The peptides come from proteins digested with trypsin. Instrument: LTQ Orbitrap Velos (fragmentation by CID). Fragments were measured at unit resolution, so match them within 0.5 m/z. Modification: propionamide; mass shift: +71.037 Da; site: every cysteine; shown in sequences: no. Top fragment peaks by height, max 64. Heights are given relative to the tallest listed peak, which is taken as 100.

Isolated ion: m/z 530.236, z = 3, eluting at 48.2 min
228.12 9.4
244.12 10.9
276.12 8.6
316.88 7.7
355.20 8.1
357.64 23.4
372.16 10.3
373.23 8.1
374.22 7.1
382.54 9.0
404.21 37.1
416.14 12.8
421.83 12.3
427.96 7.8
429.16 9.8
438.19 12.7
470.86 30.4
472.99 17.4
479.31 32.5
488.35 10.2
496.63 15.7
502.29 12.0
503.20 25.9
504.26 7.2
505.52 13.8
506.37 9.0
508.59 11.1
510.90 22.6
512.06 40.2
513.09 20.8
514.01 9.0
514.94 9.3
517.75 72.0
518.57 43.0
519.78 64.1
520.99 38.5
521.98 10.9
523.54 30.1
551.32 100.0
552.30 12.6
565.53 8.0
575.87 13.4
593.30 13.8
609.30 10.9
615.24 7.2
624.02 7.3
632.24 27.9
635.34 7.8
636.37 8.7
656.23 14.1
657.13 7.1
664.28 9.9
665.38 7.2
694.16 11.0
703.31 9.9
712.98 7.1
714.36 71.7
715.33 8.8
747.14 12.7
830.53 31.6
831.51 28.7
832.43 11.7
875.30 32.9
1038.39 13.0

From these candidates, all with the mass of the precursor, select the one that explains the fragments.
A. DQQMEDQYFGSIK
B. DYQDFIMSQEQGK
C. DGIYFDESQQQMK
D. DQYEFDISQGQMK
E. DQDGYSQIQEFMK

A, that is, DQQMEDQYFGSIK. Matched b and y fragment ions: 15 for A, 3 for B, 0 for C, 1 for D and 3 for E.

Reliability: 0.99
What each peak is:
  404.21 y4
  551.32 y5
  276.12 y5++
  714.36 y6
  357.64 y6++
  421.83 y7++
  479.31 y8++
  609.30 y10++
  244.12 b2
  372.16 b3
  503.20 b4
  632.24 b5
  875.30 b7
  438.19 b7++
  1038.39 b8
  519.78 b8++
  593.30 b9++
  615.24 b5-NH3
  429.16 b7-H2O++
  510.90 b8-H2O++
  656.23 b11-H2O++
  712.98 b12-H2O++
  504.26 b4 13C
  552.30 y5 13C
  715.33 y6 13C